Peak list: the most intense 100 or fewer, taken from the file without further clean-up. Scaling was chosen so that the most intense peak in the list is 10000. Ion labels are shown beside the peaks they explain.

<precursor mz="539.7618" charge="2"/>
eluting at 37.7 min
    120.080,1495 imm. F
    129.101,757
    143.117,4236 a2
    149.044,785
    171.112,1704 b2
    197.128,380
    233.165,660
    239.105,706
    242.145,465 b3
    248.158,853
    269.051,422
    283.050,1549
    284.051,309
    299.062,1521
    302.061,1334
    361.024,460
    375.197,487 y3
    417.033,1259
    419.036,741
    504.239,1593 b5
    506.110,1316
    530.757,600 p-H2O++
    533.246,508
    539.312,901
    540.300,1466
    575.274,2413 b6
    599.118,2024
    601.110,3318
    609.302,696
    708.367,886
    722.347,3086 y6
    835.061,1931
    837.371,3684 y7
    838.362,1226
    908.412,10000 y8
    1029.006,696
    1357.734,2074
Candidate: GIADFAEAER (almost certain)
PTMs: none | Calculated monoisotopic mass: 1077.5091 Da | Matched intensity: 51% | Bond coverage: 6 of 9 | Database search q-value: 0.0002 | Protein's organism: Drosophila melanogaster | Observed mass: 1077.509 Da

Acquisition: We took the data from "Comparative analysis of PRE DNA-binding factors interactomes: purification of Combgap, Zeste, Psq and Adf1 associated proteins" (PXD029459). Species: Drosophila melanogaster. Protease: trypsin. Instrument | Orbitrap Fusion Lumos.